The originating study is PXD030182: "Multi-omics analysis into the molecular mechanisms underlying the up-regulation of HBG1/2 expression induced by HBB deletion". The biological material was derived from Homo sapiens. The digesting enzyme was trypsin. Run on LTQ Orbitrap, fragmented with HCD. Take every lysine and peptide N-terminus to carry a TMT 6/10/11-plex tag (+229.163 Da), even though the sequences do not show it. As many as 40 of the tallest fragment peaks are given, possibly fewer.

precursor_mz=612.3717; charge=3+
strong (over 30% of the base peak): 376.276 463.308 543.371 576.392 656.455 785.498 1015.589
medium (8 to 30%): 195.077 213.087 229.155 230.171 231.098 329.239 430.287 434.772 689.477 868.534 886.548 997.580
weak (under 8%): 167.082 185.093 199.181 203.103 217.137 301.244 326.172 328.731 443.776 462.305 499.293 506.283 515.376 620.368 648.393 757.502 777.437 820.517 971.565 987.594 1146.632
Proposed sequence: VTLLETEMLLSK
Confidence: confident
Lower-ranked matches: none in contention
Modified residues: only the fixed ones; Molecular formula: C77[13C]8H149N15[15N]2O24S; Mass error: +2.3 ppm; Share of listed intensity explained: 86%; Bond coverage: 11 of 11; From protein: Centrosomal protein of 44 kDa (CEP44, Q9C0F1); Species: Homo sapiens; Order taken from the database: none
Fragment matches: {"y1": 376.276, "y2": 463.308, "y3": 576.392, "y4": 689.477, "y5": 820.517, "b1": 329.239, "b2": 430.287, "b3": 543.371, "b4": 656.455, "b5": 785.498, "b6": 886.548, "b7": 1015.589, "b8": 1146.632, "b6-H2O": 868.534, "b7-H2O": 997.580, "a1": 301.244, "a3": 515.376, "a5": 757.502, "a7": 987.594, "internal-ET-CO": 203.103, "internal-ET-H2O": 213.087, "internal-ET": 231.098, "intact tag": 230.171}